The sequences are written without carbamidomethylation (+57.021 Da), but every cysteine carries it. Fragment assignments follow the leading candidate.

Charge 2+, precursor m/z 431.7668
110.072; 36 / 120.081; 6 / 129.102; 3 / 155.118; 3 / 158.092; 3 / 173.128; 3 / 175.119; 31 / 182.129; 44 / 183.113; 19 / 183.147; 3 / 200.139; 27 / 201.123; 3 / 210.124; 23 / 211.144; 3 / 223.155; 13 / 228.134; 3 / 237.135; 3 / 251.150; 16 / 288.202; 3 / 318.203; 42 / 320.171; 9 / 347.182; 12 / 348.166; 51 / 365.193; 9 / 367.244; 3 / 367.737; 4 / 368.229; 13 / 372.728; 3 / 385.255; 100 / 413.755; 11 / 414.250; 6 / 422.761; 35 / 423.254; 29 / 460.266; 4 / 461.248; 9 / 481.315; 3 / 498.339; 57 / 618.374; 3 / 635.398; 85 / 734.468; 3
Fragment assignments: y1 at 175.119; y2 at 288.202; y3 at 385.255; y4 at 498.339; b2 at 251.150; b3 at 365.193; y1-17 at 158.092; y3-18 at 367.244; y3-17 at 368.229; y4-17 at 481.315; b3-18 at 347.182; b3-17 at 348.166; b4-18 at 460.266; b4-17 at 461.248; a2 at 223.155; parent-18^2+ at 422.761; parent-17^2+ at 423.254; int(LP-28) at 183.147; int(LN-28) at 200.139; int(LP) at 211.144; int(LN) at 228.134; H immonium at 110.072
Best match: HLNLPLR
Chance of being right: 0.45
Competing matches: HLNPLLR [0.25]; something else [0.30]
These differ by one swap of neighbours.

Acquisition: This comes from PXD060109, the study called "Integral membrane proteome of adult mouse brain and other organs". The origin of the sample is Mus musculus. Membrane preparations extracted with 100 mM Na2CO3 pH 11, pellets solubilized in ComplexioLyte91, short SDS-PAGE, in-gel tryptic digestion; nanoLC C18 reversed-phase, LTQ Orbitrap XL (also Q Exactive HF-X), label-free quantification. Experimental condition: genotype: wild type; material: bladder; extract: integral membrane fraction (carbonate-extracted); time: adult. The proteins underwent trypsin digestion.